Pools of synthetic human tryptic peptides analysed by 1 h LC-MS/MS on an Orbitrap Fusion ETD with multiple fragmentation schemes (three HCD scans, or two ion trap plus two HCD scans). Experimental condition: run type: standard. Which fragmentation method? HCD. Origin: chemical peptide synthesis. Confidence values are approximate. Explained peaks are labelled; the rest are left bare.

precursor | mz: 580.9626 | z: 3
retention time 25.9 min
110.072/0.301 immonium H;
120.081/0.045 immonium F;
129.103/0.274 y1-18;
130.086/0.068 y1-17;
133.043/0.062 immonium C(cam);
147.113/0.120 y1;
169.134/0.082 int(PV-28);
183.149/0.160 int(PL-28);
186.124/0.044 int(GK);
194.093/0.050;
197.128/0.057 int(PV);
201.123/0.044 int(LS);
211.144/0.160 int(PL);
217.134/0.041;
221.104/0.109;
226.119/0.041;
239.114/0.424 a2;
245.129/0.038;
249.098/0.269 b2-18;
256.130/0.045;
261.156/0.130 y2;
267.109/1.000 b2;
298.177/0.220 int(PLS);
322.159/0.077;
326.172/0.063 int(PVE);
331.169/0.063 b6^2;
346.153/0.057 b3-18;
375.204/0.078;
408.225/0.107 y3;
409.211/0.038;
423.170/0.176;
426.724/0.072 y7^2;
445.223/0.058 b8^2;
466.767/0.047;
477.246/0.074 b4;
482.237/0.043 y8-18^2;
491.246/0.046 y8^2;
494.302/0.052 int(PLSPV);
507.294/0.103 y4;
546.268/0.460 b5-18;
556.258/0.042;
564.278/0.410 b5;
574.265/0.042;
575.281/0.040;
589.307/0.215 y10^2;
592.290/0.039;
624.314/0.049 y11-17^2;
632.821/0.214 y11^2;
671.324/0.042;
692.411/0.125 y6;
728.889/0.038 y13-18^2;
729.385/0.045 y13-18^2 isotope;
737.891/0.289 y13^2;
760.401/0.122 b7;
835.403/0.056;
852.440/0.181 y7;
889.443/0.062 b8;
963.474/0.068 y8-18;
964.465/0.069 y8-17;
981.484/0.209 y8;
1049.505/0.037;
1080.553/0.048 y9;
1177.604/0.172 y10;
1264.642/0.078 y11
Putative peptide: HEPLSPVEC[Carbamidomethyl]GKVFNK 0.99
PTMs: carbamidomethylation on C9
Calculated mass: 1739.8665 Da
Explained intensity: 87%
Neutral mass: 1739.866 Da